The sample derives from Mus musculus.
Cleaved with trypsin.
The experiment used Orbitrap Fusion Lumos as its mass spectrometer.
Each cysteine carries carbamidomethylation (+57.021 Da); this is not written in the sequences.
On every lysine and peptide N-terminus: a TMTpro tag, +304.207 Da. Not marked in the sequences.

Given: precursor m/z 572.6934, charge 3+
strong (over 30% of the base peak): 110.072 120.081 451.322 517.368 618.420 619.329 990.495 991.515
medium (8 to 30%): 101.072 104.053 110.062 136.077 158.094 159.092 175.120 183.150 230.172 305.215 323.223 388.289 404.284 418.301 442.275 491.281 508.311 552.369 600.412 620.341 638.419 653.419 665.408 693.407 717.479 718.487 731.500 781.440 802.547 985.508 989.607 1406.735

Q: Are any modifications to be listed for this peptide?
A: Nope.

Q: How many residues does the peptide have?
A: Residues: 10.

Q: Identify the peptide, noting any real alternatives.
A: VLTLANFTTK
Probability correct: 0.99

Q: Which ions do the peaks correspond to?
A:
F immonium 120.081
whole tag 305.215
b1 404.284
y1 451.322
b2 517.368
y2 552.369
b3-H2O 600.412
b3 618.420
y3 653.419
b4 731.500
b5 802.547

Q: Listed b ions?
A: b1, b2, b3, b4 and b5.

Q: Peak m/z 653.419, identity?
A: m/z 653.419 is identified as y3, representing the last 3 residues (TTK), charge 1+.

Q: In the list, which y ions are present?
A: y1, y2 and y3.

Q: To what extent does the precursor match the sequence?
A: The theoretical m/z is 572.6899, which gives an error of +6.1 ppm.